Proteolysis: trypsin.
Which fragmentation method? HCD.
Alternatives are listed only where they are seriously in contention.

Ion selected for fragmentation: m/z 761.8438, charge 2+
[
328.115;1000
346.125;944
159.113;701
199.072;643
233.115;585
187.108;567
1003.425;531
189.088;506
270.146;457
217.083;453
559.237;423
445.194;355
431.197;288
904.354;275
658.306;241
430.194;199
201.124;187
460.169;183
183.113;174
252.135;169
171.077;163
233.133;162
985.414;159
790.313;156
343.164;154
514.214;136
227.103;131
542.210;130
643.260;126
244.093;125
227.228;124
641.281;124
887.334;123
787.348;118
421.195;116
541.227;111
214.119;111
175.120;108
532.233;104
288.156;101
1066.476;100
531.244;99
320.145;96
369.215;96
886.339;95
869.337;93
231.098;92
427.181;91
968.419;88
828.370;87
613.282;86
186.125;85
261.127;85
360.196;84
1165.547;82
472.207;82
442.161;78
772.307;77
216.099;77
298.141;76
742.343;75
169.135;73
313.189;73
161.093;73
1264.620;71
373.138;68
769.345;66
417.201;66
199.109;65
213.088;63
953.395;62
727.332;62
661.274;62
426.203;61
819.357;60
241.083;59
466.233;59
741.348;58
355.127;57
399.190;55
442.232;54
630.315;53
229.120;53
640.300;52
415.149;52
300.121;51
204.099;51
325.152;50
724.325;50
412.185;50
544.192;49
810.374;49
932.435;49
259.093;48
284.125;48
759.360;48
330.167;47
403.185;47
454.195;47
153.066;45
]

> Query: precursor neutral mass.
A neutral mass of 1521.673 Da follows from (m/z − 1.00728) × 2.

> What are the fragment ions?
233.115 [y2+] | 320.145 [y3+] | 421.195 [y4+] | 217.083 [b2+] | 346.125 [b3+] | 445.194 [b4+] | 532.233 [b5+] | 661.274 [b6+] | 790.313 [b7+] | 904.354 [b8+] | 1003.425 [b9+] | 403.185 [y4-H2O+] | 199.072 [b2-H2O+] | 328.115 [b3-H2O+] | 427.181 [b4-H2O+] | 514.214 [b5-H2O+] | 643.260 [b6-H2O+] | 772.307 [b7-H2O+] | 886.339 [b8-H2O+] | 887.334 [b8-NH3+] | 985.414 [b9-H2O+] | 189.088 [a2+] | 417.201 [a4+] | 159.113 [int(VS-CO)] | 183.113 [int(VT-H2O)] | 186.125 [int(NV-CO)] | 187.108 [int(VS)] | 201.124 [int(VT)] | 213.088 [int(TE-H2O)] | 214.119 [int(NV)] | 216.099 [int(EN-CO)] | 229.120 [int(EV)] | 231.098 [int(TE)] | 241.083 [int(EE-H2O)] | 244.093 [int(EN)] | 259.093 [int(EE)] | 270.146 [int(VTS-H2O)] | 288.156 [int(VTS)] | 313.189 [int(NVV)] | 325.152 [int(ENV-H2O)] | 330.167 [int(TEV)] | 343.164 [int(ENV)] | 355.127 [int(EEN-H2O)] | 373.138 [int(EEN)] | 442.232 [int(ENVV)] | 460.169 [int(SEEN)] | 472.207 [int(EENV)]

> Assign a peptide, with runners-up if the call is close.
DTEVSEENVVTSVD (prob. 99%)

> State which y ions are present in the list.
y2, y3 and y4.

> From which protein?
Very low-density lipoprotein receptor (lrp13a, A0AB32TH74), residues 1342 to 1355.

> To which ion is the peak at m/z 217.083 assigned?
m/z 217.083, ion b2+, the first 2 residues (DT), charge 1+.